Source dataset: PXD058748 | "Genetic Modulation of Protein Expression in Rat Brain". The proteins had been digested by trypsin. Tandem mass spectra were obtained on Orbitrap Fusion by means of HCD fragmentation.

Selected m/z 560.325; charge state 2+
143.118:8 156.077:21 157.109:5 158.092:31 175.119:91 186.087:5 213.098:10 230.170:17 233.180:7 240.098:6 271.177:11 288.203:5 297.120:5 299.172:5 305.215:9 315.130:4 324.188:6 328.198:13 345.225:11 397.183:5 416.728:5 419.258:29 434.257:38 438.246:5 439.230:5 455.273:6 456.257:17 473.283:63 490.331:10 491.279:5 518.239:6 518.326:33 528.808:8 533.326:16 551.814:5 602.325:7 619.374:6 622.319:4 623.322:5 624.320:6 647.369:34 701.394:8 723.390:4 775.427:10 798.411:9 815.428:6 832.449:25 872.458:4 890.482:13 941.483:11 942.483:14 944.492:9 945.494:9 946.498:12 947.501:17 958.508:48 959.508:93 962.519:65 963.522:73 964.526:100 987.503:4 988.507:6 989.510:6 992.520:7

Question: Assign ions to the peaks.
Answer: y1+ +R at 175.119, y2+ +L at 288.203, y3+ +G at 345.225, y4+ +Q at 473.283, y5+ +E at 602.325, y6+ +V at 701.394, b1+ +[TMTpro]-N at 419.258, b2+ +V at 518.326, b3+ +E at 647.369, b4+ +Q at 775.427, b5+ +G at 832.449, y1-H2O+ at 157.109, y1-NH3+ at 158.092, y2-NH3+ at 271.177, y3-NH3+ at 328.198, y4-H2O+ at 455.273, y4-NH3+ at 456.257, b5-NH3+ at 815.428, a2+ at 490.331, a3+ at 619.374, precursor-NH3++ at 551.814, int. EQG-H2O at 297.120, int. QGL at 299.172, int. EQG at 315.130, whole tag at 305.215

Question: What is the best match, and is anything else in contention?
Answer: [TMTpro]-NVEQGLR - high, 99%

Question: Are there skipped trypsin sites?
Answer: None.

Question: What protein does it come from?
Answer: Regulating synaptic membrane exocytosis protein 2 (Rims2, Q9JIS1), residues 977 to 983.

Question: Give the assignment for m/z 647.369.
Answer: What appears at m/z 647.369 is b3+, namely the first 3 residues (NVE), charge 1+.